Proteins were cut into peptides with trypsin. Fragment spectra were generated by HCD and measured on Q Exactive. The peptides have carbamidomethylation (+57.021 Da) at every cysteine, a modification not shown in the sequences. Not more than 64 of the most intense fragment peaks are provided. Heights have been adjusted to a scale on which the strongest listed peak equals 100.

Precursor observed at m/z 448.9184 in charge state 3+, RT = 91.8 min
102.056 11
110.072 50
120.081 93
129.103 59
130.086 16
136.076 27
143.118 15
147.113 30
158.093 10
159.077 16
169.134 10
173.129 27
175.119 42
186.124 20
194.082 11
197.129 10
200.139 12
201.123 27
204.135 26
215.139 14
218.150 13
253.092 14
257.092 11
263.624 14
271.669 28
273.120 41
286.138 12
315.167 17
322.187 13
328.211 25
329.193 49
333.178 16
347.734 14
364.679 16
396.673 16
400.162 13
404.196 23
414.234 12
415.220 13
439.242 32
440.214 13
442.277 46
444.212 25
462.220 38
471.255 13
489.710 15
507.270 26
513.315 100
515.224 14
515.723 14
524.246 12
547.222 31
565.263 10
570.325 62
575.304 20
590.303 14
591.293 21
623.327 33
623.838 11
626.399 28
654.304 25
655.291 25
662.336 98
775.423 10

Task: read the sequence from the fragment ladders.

The neutral mass of the precursor (m/z 448.9184, 3+) is 1343.733 Da.

From a start of water plus a proton (19.018), the y ions read from the C-terminal end:
y1 147.113: +128.095 = K
y2 204.135: +57.022 = G
y3 333.178: +129.043 = E
y4 462.220: +129.042 = E
y5 575.304: +113.084 = L/I
y6 662.336: +87.032 = S
y7 775.423: +113.087 = L/I
Beyond the last y ion, up to the whole peptide (MH+): 569.32 = an open gap

b-ion series, N-terminus onward, starting at 1.007 (a proton):
b? 414.234: +413.227 = an open gap
b? 471.255: +57.021 = G
b? 570.325: +99.070 = V

Partial sequence: (413.227 Da)GVLSLEEGK. Mass does not tell L from I, so L stands for either.

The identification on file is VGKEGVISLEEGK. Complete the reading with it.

VGKE weighs 413.227, for the gap of 413.227.
The peptide's calculated mass is 1343.730 Da.

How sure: 0.99
Peak annotations:
m/z 102.056: immonium E
m/z 129.103: a2
m/z 130.086: y1-17
m/z 147.113: y1
m/z 186.124: y2-18
m/z 204.135: y2
m/z 286.138: int EGV
m/z 315.167: y3-18
m/z 333.178: y3
m/z 414.234: b4
m/z 444.212: y4-18
m/z 462.220: y4
m/z 471.255: b5
m/z 570.325: b6
m/z 575.304: y5
m/z 662.336: y6
m/z 775.423: y7